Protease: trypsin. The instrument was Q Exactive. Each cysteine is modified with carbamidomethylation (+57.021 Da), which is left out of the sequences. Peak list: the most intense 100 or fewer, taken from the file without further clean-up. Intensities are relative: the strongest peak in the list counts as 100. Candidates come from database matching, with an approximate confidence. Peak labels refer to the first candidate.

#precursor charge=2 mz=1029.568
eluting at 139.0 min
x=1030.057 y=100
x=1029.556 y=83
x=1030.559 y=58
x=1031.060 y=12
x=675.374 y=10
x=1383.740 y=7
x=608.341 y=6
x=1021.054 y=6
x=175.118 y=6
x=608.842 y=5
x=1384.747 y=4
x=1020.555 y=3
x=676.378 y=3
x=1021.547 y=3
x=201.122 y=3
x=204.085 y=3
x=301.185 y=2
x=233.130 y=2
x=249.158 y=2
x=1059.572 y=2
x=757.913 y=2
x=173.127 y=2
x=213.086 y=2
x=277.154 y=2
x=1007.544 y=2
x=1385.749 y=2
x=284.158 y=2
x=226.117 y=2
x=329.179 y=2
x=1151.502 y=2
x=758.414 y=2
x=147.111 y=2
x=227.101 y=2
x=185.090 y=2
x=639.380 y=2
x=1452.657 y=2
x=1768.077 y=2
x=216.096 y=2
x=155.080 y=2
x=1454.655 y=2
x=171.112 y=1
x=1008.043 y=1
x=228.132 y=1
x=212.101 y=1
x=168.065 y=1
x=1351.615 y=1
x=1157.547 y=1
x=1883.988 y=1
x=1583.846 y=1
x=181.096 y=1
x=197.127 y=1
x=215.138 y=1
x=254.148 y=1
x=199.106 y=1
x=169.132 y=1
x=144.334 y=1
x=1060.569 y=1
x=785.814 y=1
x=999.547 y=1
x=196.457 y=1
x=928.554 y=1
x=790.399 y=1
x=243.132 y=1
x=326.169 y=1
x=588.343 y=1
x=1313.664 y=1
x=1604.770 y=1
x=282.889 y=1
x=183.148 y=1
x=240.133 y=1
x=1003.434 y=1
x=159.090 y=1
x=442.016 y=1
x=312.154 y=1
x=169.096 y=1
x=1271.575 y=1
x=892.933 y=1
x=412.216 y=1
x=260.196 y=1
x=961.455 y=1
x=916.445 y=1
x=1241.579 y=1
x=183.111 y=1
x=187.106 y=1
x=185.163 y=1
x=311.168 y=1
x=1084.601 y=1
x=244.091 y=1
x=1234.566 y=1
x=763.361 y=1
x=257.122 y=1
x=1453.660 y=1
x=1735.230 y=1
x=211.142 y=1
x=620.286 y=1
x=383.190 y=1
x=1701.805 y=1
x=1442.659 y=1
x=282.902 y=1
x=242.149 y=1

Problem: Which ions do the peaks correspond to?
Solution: y1 +R = 175.118 | y5 = 588.343 | y6 +S = 675.374 | y7 +D = 790.399 | y10 +GLV = 1059.572 | y11^2 +R = 608.341 | y14^2 +ALD = 757.913 | b2 +IS = 201.122 | b9 = 999.547 | b13 = 1383.740 | b15 +SI = 1583.846 | b18 +TAQ = 1883.988 | y12-NH3 = 1313.664 | b2-H2O = 183.111 | a2 = 173.127 | prec-H2O^2 = 1020.555 | prec^2 = 1029.556 | y11^2 isotope = 608.842 | y6 isotope = 676.378 | y14^2 isotope = 758.414 | prec-H2O^2 isotope = 1021.054 | prec-H2O^2 2nd isotope = 1021.547 | prec^2 isotope = 1030.057 | prec^2 2nd isotope = 1030.559 | prec^2 3rd isotope = 1031.060 | y10 isotope = 1060.569 | b13 isotope = 1384.747 | b13 2nd isotope = 1385.749

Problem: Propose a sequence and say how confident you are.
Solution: ISITEALDRGLVDSITAQR
Match probability: 99%

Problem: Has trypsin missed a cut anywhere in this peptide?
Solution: Missed cleavages: 1; C-terminal to R9.

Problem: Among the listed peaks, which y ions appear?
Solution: y1, y5, y6, y7, y10, y11 and y14.

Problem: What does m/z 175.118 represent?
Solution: The ion at m/z 175.118 is y1, corresponding to the last residue (R), charge 1+.